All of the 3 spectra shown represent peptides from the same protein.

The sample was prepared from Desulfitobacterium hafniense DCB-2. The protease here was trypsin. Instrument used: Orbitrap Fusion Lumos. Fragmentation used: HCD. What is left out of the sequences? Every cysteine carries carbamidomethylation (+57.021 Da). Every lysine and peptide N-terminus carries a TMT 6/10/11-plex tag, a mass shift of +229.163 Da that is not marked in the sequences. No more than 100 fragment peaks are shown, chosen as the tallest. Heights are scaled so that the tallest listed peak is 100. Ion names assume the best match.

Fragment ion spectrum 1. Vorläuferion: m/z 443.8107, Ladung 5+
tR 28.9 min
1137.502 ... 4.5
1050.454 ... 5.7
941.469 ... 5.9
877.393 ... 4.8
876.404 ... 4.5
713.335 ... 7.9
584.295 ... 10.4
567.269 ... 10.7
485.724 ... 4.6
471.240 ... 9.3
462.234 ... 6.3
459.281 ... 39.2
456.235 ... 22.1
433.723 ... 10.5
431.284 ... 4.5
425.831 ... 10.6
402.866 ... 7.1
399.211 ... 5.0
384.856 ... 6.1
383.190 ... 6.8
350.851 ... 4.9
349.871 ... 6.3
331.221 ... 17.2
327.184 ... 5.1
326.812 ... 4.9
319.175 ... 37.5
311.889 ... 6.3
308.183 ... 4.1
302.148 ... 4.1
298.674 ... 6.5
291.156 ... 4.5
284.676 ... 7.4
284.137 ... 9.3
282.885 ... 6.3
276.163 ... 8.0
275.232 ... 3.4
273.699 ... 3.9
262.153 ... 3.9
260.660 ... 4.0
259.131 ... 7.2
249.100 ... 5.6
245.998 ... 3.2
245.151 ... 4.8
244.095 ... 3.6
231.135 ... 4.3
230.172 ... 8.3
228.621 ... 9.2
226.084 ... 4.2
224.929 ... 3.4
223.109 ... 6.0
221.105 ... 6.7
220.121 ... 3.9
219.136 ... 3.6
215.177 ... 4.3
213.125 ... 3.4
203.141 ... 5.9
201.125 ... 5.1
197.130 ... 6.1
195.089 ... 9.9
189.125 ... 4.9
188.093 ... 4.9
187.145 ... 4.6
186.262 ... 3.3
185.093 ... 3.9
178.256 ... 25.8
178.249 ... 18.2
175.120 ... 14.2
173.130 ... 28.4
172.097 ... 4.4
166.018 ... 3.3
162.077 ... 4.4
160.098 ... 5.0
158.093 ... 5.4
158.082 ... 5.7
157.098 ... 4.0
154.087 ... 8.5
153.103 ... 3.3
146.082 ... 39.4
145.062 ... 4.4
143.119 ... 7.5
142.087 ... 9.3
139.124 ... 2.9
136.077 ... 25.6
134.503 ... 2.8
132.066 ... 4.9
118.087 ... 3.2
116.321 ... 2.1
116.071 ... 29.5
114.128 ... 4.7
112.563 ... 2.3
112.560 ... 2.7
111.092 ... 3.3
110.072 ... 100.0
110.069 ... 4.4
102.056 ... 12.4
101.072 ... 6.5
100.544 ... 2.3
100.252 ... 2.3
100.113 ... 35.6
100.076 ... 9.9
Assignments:
101.072 immonium Q
102.056 immonium E
110.072 immonium H
136.077 immonium Y
145.062 internal GS
158.093 y1-NH3
175.120 y1
195.089 internal HG
228.621 y4++
230.172 cleaved tag
262.153 y2
284.137 y5-NH3++
298.674 b3++
302.148 y3-NH3
319.175 y3
327.184 b4++
331.221 b1
399.211 b6++
431.284 a2
433.723 b7-H2O++
456.235 y4
459.281 b2
462.234 b8-H2O++
471.240 b8++
567.269 y5-NH3
584.295 y5
713.335 y6
876.404 y7
941.469 b8
1137.502 y10
Sequence: TQHGSGSGHSSSYEQHGSR (confidence 99%)

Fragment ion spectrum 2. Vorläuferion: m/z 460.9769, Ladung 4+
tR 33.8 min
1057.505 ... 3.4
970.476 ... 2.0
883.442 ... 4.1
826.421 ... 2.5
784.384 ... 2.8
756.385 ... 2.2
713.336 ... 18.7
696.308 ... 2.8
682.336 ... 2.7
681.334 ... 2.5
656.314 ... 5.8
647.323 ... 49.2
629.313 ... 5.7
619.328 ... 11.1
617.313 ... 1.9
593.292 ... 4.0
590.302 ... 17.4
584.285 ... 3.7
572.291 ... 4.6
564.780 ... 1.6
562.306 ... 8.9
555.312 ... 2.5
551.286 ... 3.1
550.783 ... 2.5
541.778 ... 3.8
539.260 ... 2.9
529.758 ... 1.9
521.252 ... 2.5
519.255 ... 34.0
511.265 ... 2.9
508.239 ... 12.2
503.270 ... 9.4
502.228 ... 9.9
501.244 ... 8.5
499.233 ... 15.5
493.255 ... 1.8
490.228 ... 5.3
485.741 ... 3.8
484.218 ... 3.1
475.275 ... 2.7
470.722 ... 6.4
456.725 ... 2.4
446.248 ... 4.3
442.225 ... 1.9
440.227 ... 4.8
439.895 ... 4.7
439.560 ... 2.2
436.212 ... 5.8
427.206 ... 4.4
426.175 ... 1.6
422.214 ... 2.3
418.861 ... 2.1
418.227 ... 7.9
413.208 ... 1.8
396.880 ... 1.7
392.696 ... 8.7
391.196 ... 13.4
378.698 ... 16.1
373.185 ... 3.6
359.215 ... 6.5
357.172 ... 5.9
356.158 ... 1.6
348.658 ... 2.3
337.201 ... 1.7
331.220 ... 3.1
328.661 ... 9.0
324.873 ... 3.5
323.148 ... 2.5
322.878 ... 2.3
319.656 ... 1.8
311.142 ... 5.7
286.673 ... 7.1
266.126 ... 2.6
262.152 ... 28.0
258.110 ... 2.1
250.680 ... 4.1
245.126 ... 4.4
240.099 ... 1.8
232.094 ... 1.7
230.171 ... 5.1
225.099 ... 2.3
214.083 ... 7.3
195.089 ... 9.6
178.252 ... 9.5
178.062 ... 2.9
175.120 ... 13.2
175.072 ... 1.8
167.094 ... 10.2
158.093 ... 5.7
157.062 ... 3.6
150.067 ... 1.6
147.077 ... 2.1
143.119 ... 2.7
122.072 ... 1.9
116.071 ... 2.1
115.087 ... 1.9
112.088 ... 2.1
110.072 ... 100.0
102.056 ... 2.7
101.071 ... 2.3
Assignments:
101.071 immonium Q
102.056 immonium E
110.072 immonium H
112.088 immonium R-NH3
147.077 internal SS-CO
157.062 internal SS-H2O
158.093 y1-NH3
167.094 internal GH-CO
175.072 internal SS
175.120 y1
195.089 internal GH
214.083 internal SGS-H2O
225.099 internal HS
230.171 cleaved tag
232.094 internal SGS
240.099 internal QE-H2O
245.126 y2-NH3
258.110 internal QE
262.152 y2
266.126 internal HQ
319.656 y5-H2O++
323.148 internal GHQ
328.661 y5++
331.220 a1
348.658 y6-NH3++
357.172 y6++
359.215 b1
373.185 y3-H2O
391.196 y3
392.696 b6++
427.206 b7-H2O++
436.212 b7++
442.225 y8++
446.248 b2
470.722 b8-H2O++
475.275 a3
485.741 y9++
499.233 b9-H2O++
501.244 y4-H2O
502.228 y4-NH3
503.270 b3
508.239 b9++
519.255 y4
562.306 a4
564.780 b10++
572.291 b4-H2O
584.285 b11-H2O++
590.302 b4
593.292 b11++
619.328 a5
629.313 b5-H2O
647.323 b5
656.314 y5
696.308 y6-NH3
713.336 y6
756.385 a6
784.384 b6
826.421 y7
883.442 y8
970.476 y9
1057.505 y10
Sequence: ESGSGHSSGLGHQESR (confidence 99%)

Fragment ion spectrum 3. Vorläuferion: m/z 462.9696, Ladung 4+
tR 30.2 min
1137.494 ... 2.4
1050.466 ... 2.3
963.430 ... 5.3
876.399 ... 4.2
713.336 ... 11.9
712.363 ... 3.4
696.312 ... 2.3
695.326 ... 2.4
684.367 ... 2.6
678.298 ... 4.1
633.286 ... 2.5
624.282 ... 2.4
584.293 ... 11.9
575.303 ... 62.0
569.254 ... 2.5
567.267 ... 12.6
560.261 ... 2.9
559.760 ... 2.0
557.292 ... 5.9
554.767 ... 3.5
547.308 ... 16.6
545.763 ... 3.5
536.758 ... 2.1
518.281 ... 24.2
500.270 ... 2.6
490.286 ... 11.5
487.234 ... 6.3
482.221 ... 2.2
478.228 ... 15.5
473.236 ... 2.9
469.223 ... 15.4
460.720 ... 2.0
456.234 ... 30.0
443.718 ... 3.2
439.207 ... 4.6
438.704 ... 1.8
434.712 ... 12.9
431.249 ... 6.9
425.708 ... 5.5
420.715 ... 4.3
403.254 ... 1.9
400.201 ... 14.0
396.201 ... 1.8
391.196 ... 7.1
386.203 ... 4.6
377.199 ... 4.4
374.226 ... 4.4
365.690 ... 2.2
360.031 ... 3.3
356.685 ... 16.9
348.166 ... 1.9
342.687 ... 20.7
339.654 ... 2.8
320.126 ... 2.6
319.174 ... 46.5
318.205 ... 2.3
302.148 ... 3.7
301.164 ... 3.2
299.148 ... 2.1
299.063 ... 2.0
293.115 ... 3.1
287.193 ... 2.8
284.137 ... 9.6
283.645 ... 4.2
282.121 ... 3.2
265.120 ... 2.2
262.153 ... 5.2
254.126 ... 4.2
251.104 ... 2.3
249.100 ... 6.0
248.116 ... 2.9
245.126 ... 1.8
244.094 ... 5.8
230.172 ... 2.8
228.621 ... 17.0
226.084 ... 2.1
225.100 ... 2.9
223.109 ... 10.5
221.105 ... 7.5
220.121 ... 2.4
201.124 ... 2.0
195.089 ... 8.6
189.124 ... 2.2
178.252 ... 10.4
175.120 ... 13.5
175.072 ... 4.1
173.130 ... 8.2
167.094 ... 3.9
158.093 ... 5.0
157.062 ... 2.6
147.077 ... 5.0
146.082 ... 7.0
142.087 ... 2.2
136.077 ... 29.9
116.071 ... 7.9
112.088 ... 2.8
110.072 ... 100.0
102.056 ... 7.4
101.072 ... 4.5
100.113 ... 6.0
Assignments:
101.072 immonium Q
102.056 immonium E
110.072 immonium H
112.088 immonium R-NH3
136.077 immonium Y
147.077 internal SS-CO
157.062 internal SS-H2O
158.093 y1-NH3
167.094 internal GH-CO
175.072 internal SS
175.120 y1
195.089 internal GH
223.109 internal SY-CO
225.100 internal HS
228.621 y4++
230.172 cleaved tag
245.126 y2-NH3
251.104 internal SY
262.153 y2
265.120 internal YE-CO
282.121 internal SGH
283.645 y5-H2O++
284.137 y5-NH3++
287.193 b1
293.115 internal YE
301.164 y3-H2O
302.148 y3-NH3
319.174 y3
348.166 y6-H2O++
356.685 b6++
374.226 b2
391.196 b7-H2O++
400.201 b7++
403.254 a3
431.249 b3
434.712 b8-H2O++
438.704 y7++
439.207 y4-NH3
443.718 b8++
456.234 y4
478.228 b9-H2O++
482.221 y8++
487.234 b9++
490.286 a4
500.270 b4-H2O
518.281 b4
547.308 a5
557.292 b5-H2O
559.760 b10-H2O++
567.267 y5-NH3
569.254 y10++
575.303 b5
584.293 y5
624.282 b11-H2O++
633.286 b11++
684.367 a6
695.326 y6-H2O
696.312 y6-NH3
712.363 b6
713.336 y6
876.399 y7
963.430 y8
1050.466 y9
1137.494 y10
Sequence: GSGSGHSSSYEQHGSR (confidence 99%)

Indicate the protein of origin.
Hornerin (HRNR, Q86YZ3, Homo sapiens).